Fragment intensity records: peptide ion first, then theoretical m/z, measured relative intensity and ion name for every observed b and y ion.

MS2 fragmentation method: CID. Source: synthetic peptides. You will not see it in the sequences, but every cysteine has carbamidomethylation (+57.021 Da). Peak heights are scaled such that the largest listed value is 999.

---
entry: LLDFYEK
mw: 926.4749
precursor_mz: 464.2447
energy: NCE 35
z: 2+
mzs: [227.175, 342.202, 439.219, 586.287, 701.314, 781.377, 814.398]
intensities: [250, 40, 20, 60, 999, 10, 90]
ann: ["b(2)", "b(3)", "y(3)", "y(4)", "y(5)", "b(6)", "y(6)"]

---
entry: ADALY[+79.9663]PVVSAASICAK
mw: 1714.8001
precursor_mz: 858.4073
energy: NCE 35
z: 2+
mzs: [371.193, 378.181, 491.265, 578.297, 614.222, 649.334, 673.315, 711.275, 720.371, 729.857, 765.375, 807.403, 810.343, 906.471, 909.412, 996.444, 1005.540, 1067.481, 1102.593, 1138.518, 1225.550, 1338.634, 1345.622, 1569.702]
intensities: [30, 80, 20, 100, 320, 60, 70, 10, 60, 110, 70, 230, 50, 70, 130, 40, 10, 20, 999, 90, 20, 50, 150, 10]
ann: ["b(4)", "y(3)", "y(4)", "y(5)", "b(5)", "y(6)", "y(12)^2+", "b(6)", "y(7)", "y(13)^2+", "y(14)^2+", "y(8)", "b(7)", "y(9)", "b(8)", "b(9)", "y(10)", "b(10)", "y(11)", "b(11)", "b(12)", "b(13)", "y(12)", "b(15)"]

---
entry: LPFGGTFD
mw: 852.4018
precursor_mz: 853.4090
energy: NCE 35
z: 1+
mzs: [281.113, 358.213, 382.161, 415.234, 472.255, 496.204, 573.303, 643.272, 720.372, 740.325]
intensities: [54, 217, 22, 185, 195, 119, 434, 293, 521, 999]
ann: ["y(2)", "b(3)", "y(3)", "b(4)", "b(5)", "y(5)", "b(6)", "y(6)", "b(7)", "y(7)"]

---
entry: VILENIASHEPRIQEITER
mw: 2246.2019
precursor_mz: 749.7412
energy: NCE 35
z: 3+
mzs: [213.160, 326.244, 388.201, 455.286, 518.293, 522.793, 553.796, 569.329, 571.320, 635.841, 647.336, 680.373, 682.413, 704.371, 775.394, 783.405, 840.483, 865.465, 888.479, 896.969, 922.007, 961.490, 977.541, 1018.032, 1037.052, 1074.574, 1106.584, 1141.632]
intensities: [10, 20, 10, 20, 50, 20, 10, 40, 999, 140, 20, 220, 130, 150, 30, 599, 160, 50, 30, 410, 20, 430, 30, 989, 100, 50, 200, 20]
ann: ["b(2)", "b(3)", "y(6)^2+", "b(4)", "y(4)", "y(8)^2+", "b(10)^2+", "b(5)", "y(9)^2+", "y(10)^2+", "y(5)", "b(12)^2+", "b(6)", "y(11)^2+", "y(6)", "y(13)^2+", "b(8)", "b(15)^2+", "y(7)", "y(15)^2+", "b(16)^2+", "y(16)^2+", "b(9)", "y(17)^2+", "b(18)^2+", "y(18)^2+", "b(10)", "y(9)"]

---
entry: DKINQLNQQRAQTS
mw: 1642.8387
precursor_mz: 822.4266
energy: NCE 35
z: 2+
mzs: [357.213, 406.193, 562.294, 619.834, 655.352, 690.353, 712.399, 719.381, 764.913, 769.905, 932.454, 1045.538, 1173.597, 1287.640, 1309.697, 1400.724]
intensities: [70, 50, 160, 280, 160, 110, 260, 939, 999, 579, 599, 390, 190, 250, 80, 140]
ann: ["b(3)", "y(4)", "y(5)", "b(10)^2+", "b(11)^2+", "y(6)", "b(6)", "b(12)^2+", "y(13)^2+", "b(13)^2+", "y(8)", "y(9)", "y(10)", "y(11)", "b(11)", "y(12)"]